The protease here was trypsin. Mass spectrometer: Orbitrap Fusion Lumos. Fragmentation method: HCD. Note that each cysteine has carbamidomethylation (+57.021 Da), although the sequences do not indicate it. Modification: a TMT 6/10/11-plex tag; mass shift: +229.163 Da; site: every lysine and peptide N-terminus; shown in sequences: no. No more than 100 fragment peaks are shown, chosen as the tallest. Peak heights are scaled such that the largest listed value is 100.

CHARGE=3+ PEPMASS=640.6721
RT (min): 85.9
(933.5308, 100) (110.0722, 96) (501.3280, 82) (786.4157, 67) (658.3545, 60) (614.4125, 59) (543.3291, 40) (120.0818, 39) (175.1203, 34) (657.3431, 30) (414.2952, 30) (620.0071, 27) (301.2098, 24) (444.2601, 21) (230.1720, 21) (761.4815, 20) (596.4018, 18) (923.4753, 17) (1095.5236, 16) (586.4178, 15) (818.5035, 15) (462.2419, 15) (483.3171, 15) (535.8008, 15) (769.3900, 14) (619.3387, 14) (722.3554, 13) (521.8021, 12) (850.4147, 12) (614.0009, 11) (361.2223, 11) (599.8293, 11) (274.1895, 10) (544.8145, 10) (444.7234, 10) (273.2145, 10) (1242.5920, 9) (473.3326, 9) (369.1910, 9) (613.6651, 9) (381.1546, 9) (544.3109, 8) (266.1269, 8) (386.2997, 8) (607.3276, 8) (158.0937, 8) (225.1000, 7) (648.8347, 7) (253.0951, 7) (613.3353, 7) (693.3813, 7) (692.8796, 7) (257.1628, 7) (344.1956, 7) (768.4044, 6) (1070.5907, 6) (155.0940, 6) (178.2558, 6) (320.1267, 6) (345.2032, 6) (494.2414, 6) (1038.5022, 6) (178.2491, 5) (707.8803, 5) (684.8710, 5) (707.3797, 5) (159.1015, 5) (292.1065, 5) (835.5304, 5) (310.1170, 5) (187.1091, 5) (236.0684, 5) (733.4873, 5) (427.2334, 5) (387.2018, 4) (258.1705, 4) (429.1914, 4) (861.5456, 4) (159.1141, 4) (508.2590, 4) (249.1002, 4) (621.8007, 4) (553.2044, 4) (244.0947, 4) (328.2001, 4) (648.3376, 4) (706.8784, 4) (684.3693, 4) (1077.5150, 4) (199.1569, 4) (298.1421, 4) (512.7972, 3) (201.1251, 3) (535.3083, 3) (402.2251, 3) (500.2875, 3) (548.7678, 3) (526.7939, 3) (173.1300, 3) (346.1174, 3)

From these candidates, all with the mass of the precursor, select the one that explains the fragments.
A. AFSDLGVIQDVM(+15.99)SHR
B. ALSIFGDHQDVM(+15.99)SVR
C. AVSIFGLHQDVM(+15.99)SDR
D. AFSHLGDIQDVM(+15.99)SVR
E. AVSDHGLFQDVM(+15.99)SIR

Answer: B, ALSIFGDHQDVM(+15.99)SVR. Matched b and y ions: 3 for A, 20 for B, 2 for C, 14 for D and 2 for E.

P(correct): 99%
Peak labels:
110.0722,imm H
120.0818,imm F
158.0937,y_1-17
159.1141,int. SV-28
173.1300,int. LS-28
175.1203,y_1
187.1091,int. SV
201.1251,int. LS
225.1000,int. DH-28
230.1720,cleaved tag
244.0947,int. QD
253.0951,int. DH
257.1628,y_2-17
266.1269,int. HQ
273.2145,a_1
274.1895,y_2
301.2098,b_1
310.1170,int. GDH
320.1267,int. FGD
344.1956,y_3-17
361.2223,y_3
381.1546,int. DHQ
386.2997,a_2
414.2952,b_2
444.2601,y_4-64
462.2419,y_8-64(2+)
473.3326,a_3
483.3171,b_3-18
494.2414,y_8(2+)
501.3280,b_3
508.2590,y_4
526.7939,b_8-18(2+)
535.8008,b_8(2+)
543.3291,y_5-64
586.4178,a_4
596.4018,b_4-18
599.8293,b_9(2+)
607.3276,y_5
614.4125,b_4
619.3387,precursor-64(3+)
648.3376,b_10-18(2+)
648.8347,b_10-17(2+)
657.3431,b_10(2+)
658.3545,y_6-64
706.8784,b_11(2+)
707.3797,b_11(2+)+i
707.8803,b_11(2+)+2i
722.3554,y_6
733.4873,a_5
761.4815,b_5
786.4157,y_7-64
818.5035,b_6
850.4147,y_7
923.4753,y_8-64
933.5308,b_7
1038.5022,y_9-64
1070.5907,b_8
1095.5236,y_10-64
1242.5920,y_11-64